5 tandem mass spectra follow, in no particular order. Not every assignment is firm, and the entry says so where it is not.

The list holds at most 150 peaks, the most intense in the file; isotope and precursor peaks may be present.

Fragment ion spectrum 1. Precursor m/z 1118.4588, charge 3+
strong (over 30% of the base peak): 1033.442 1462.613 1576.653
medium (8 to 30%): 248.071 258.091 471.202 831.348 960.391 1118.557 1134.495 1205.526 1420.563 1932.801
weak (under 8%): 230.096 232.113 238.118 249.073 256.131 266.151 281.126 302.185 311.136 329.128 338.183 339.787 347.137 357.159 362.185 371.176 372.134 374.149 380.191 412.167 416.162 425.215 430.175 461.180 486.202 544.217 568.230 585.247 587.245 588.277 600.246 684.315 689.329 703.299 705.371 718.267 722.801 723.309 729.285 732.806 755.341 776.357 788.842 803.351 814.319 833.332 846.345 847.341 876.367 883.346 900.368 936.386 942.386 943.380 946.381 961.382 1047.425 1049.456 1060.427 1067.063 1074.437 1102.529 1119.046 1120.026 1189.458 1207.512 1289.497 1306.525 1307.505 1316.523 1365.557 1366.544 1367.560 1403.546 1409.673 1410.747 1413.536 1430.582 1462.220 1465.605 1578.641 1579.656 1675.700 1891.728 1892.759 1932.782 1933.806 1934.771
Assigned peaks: {"230.096": "int PC(cam)-CO", "248.071": "b2", "249.073": "b2 13C", "258.091": "int PC(cam)", "329.128": "b3-H2O", "338.183": "y2", "347.137": "b3", "357.159": "int PC(cam)V", "371.176": "int PC(cam)L", "372.134": "int NPC(cam)", "374.149": "int C(cam)VN", "425.215": "y3", "430.175": "int PC(cam)AT", "461.180": "b4", "471.202": "int C(cam)VNP", "486.202": "int PC(cam)LD", "588.277": "y4", "689.329": "y5", "718.267": "b6", "722.801": "y12-H2O++", "723.309": "y12-H2O++ 13C", "776.357": "y6", "788.842": "y13++", "803.351": "a7", "814.319": "b7-NH3", "831.348": "b7", "936.386": "y7", "946.381": "b8", "1033.442": "y8", "1047.425": "b9", "1134.495": "y9", "1189.458": "b10-H2O", "1205.526": "y10", "1289.497": "b11-NH3", "1306.525": "b11", "1365.557": "y11", "1403.546": "b12-NH3", "1420.563": "b12", "1462.613": "y12", "1576.653": "y13", "1675.700": "y14", "1932.801": "y16", "1933.806": "y16 13C"}
Assignment: SC(cam)VNPC(cam)LDTC(cam)VNPC(cam)VNPC(cam)ATPC(cam)STYSYR via the M+1 peak (0.99)

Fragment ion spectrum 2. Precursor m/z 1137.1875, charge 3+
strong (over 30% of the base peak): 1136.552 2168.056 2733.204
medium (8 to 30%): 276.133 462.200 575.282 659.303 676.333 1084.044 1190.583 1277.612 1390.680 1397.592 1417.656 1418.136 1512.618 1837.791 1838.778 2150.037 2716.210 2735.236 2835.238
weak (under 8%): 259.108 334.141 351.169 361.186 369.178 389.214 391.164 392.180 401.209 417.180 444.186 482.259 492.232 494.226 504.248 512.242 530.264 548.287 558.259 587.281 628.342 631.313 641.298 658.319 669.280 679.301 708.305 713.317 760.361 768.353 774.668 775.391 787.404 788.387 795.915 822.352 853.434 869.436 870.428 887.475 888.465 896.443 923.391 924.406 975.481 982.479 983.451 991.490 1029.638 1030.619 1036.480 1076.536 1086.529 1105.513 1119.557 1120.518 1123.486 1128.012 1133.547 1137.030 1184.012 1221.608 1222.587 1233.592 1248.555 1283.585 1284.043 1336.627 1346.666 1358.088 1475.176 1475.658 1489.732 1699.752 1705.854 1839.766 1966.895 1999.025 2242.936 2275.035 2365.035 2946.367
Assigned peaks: {"334.141": "b3", "369.178": "int PAAE", "391.164": "int DFQ", "444.186": "b4-H2O", "462.200": "b4", "492.232": "y4", "504.248": "int DFQL", "558.259": "b5-NH3", "575.282": "b5", "658.319": "b6-H2O", "659.303": "b6-NH3", "676.333": "b6", "708.305": "y6", "822.352": "y7", "923.391": "y8", "983.451": "y17++", "1036.480": "y9", "1105.513": "y10-H2O", "1358.088": "y26-H2O++", "1397.592": "y12", "1417.656": "y27++", "1512.618": "y13", "1837.791": "y16", "2365.035": "y22", "2716.210": "y26-NH3", "2733.204": "y26"}
Assignment: ADFQLTPAAEGGGEVKPLN(deam)DC(cam)NSLTNTDTDEK via the M+1 peak (0.90)

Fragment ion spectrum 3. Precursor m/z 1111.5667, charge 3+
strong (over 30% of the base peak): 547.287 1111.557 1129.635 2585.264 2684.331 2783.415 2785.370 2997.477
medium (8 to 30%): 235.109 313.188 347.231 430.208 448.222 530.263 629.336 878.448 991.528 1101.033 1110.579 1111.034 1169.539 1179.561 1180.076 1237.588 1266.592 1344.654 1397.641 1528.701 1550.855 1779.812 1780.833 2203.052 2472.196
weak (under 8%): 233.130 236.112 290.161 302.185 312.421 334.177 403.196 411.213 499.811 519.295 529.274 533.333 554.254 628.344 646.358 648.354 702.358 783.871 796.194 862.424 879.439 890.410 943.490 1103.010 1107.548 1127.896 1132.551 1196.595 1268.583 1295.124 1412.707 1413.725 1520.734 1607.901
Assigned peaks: {"235.109": "b2", "236.112": "b2 13C", "313.188": "int VNV", "334.177": "b3", "347.231": "y3", "430.208": "b4-H2O", "448.222": "b4", "519.295": "a5", "529.274": "b5-H2O", "530.263": "b5-NH3", "533.333": "y5", "547.287": "b5", "628.344": "b6-H2O", "629.336": "b6-NH3", "646.358": "b6", "648.354": "y6", "878.448": "y8", "890.410": "y16++", "991.528": "y9", "1101.033": "y21++", "1129.635": "b10", "1266.592": "y11", "1397.641": "y12", "1550.855": "b15", "1607.901": "b16", "1779.812": "y16", "2472.196": "y23", "2585.264": "y24", "2684.331": "y25", "2783.415": "y26"}
Assignment: SFVNVVVLDRPGPAVGPVEMC(cam)DITEDSVSLK via the M+3 peak (0.99)

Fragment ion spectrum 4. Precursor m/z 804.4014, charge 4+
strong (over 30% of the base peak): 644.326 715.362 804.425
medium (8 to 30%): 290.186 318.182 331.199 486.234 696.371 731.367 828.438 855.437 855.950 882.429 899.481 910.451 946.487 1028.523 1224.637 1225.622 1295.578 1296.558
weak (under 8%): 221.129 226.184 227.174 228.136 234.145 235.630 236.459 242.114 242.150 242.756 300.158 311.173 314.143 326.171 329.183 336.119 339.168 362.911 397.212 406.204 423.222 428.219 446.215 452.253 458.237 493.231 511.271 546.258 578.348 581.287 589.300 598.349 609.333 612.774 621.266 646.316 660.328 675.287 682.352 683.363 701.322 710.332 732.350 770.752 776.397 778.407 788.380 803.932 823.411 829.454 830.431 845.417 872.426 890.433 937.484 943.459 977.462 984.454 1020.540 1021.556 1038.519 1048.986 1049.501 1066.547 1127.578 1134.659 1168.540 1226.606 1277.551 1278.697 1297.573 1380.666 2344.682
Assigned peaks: {"234.145": "y2", "242.114": "int PGS", "326.171": "int PVE", "331.199": "y3", "336.119": "int YDG", "339.168": "int PGSP", "428.219": "y4-H2O", "446.215": "y4", "452.253": "int PIPGS", "486.234": "int PGSPF", "493.231": "int LTYD", "546.258": "b5", "644.326": "y6", "675.287": "b6", "715.362": "y7", "778.407": "y15++", "788.380": "b7", "828.438": "y8", "855.437": "y17++", "899.481": "y9", "1028.523": "y10", "1127.578": "y11", "1224.637": "y12", "1277.551": "b12-H2O", "1295.578": "b12"}
Assignment: GPYEVELTYDGAPIPGSPFPVEAIAPTDPSK (0.75)

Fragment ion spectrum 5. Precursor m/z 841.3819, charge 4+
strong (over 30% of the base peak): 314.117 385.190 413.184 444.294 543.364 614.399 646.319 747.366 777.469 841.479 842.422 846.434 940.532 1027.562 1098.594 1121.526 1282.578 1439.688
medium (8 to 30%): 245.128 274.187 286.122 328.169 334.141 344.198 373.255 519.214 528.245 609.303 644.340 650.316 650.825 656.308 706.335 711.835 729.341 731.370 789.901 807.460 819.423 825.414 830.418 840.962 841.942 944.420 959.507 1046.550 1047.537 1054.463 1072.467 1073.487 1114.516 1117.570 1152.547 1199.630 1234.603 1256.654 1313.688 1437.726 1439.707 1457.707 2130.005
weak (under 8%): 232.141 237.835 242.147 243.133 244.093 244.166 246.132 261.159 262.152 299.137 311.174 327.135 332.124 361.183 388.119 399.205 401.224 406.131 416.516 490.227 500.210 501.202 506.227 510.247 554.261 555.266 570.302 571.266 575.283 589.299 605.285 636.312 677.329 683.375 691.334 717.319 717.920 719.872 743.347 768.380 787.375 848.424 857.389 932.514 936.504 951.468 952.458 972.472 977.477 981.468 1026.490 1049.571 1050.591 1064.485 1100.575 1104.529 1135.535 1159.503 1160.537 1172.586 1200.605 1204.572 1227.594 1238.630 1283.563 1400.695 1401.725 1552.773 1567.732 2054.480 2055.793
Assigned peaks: {"274.187": "y2", "286.122": "a3", "314.117": "b3", "328.169": "int PVM", "373.255": "y3", "385.190": "a4", "399.205": "int PVMA", "413.184": "b4", "444.294": "y4", "510.247": "b5", "543.364": "y5", "609.303": "b6", "614.399": "y6", "656.308": "int PVMAEQ", "777.469": "y7", "940.532": "y8", "1027.562": "y9", "1098.594": "y10", "1199.630": "y11", "1238.630": "y12-H2O", "1256.654": "y12", "1313.688": "y13", "1400.695": "y14", "1439.707": "y15-H2O"}
Assignment: C(pyrocam)GLVPVMAEQSNSQSC(cam)SSGSGGTASYYAVAVVR (0.70)

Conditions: Species sampled: Danio rerio. Protein digestion was performed with trypsin. What were the spectra measured on? Q Exactive HF. The software merged each recognised isotope cluster into one peak at charge 1.